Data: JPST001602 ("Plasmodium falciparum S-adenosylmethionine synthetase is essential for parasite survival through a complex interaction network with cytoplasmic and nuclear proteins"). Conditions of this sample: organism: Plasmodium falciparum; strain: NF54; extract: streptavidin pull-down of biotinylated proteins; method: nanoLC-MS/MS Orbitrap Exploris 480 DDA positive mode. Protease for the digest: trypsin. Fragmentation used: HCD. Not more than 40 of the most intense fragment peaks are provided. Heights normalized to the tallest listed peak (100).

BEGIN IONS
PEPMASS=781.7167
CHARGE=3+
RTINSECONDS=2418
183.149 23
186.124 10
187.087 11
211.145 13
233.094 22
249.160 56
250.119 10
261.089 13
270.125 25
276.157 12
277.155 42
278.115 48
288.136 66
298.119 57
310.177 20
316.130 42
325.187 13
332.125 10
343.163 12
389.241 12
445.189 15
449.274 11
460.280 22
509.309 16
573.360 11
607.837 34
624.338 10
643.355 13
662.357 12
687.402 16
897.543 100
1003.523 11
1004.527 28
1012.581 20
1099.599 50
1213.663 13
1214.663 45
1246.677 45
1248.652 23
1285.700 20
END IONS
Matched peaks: 310.177 y2, 1248.652 y10, 278.115 b2, 261.089 b2-NH3, 250.119 a2
Possible peptides:
- YNVNDIYNVEEHMSVLLYK, tentative
Apparently also in the isolation window: EWFSDPLNLAIEK [z=2] - 276.157 y2, 316.130 b2, 389.241 y3, 460.280 y4, 573.360 y5, 687.402 y6, 897.543 y8, 1099.599 y10